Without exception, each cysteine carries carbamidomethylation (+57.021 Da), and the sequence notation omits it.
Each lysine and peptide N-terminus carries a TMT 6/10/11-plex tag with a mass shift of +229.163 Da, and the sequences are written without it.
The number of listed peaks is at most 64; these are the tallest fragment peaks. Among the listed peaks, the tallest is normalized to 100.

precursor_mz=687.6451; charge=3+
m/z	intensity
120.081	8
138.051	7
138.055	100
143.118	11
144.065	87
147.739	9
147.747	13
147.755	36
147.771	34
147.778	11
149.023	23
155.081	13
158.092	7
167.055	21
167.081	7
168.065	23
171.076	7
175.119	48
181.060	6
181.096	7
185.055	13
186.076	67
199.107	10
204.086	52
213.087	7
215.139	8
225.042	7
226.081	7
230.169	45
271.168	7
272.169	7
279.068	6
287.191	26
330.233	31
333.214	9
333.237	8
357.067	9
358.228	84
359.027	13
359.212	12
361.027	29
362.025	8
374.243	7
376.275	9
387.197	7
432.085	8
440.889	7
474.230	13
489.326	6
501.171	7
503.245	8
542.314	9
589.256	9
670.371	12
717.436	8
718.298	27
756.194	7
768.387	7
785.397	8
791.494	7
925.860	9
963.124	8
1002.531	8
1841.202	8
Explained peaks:
y1-NH3: 158.092
y1: 175.119
intact tag: 230.169
b1: 287.191
a2: 330.233
b2: 358.228
y3: 387.197
y4: 474.230
b4: 542.314
y5: 589.256
b5: 670.371
y6: 718.298
b6: 785.397
Call: GAPSQDDESGGIEDSPDR (99%)
Mods: only the fixed ones
Elemental formula: C79[13C]4H130N23[15N]O37
Cleavages seen: 10 of 17
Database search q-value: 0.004
Residues whose order the peaks leave open: P3-S4, D7-I12, P16-D17

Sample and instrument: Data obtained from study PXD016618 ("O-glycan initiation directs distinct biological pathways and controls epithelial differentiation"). Sample from Homo sapiens. Recorded for this sample: run type: fraction series; strain: HaCaT; material: keratinocyte cell line; extract: Jacalin lectin enriched desialylated O-glycopeptides; method: TMT10plex, Orbitrap Fusion, HCD/ETD; mixed conditions: wild type, GALNT1 knockout, GALNT2 knockout, GALNT3 knockout (three clones each); fraction: high pH wash. Peptides were produced with trypsin as the protease.